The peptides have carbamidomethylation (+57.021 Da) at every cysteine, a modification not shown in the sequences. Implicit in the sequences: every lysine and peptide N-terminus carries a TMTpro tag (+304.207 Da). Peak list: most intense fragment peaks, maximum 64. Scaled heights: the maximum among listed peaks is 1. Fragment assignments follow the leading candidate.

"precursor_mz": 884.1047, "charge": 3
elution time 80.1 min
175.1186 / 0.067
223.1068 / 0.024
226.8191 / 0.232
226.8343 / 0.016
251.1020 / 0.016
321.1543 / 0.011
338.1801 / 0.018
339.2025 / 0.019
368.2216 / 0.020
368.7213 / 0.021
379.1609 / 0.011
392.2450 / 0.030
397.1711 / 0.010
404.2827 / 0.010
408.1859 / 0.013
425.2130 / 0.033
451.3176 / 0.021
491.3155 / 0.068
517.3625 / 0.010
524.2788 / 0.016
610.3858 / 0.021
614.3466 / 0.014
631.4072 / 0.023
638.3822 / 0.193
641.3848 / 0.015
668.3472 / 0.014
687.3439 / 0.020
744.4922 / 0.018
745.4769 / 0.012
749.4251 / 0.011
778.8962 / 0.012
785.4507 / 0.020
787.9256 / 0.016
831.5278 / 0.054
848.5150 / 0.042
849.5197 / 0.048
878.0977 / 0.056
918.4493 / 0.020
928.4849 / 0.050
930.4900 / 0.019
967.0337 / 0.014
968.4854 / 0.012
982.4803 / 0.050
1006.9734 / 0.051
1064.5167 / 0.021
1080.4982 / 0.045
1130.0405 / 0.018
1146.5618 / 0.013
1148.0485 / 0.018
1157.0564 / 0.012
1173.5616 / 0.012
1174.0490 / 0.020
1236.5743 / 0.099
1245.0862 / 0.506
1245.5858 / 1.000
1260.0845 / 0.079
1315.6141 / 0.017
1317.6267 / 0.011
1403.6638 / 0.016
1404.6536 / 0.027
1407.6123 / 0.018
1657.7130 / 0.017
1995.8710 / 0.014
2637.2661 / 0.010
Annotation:
y1: 175.1186
y2-NH3: 321.1543
y2: 338.1801
internal PIQ: 339.2025
internal QSY: 379.1609
b1: 392.2450
y3-NH3: 408.1859
y3: 425.2130
b2: 491.3155
y4: 524.2788
a3: 610.3858
b3: 638.3822
y5: 687.3439
b5: 848.5150
precursor-H2O+++: 878.0977
y7: 928.4849
y17++: 1006.9734
y18++: 1080.4982
y19++: 1130.0405
y12-NH3: 1407.6123
y14-NH3: 1657.7130
y17-NH3: 1995.8710
Matches:
1. SVFPIQSYSGNSELQYVSYR with a sodium ion in place of a proton (+21.982 Da) (unlocalised), 0.90
Observed mass: 2649.292 Da

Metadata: Cleavage enzyme: trypsin. Mass spectrometer used: Orbitrap Fusion Lumos.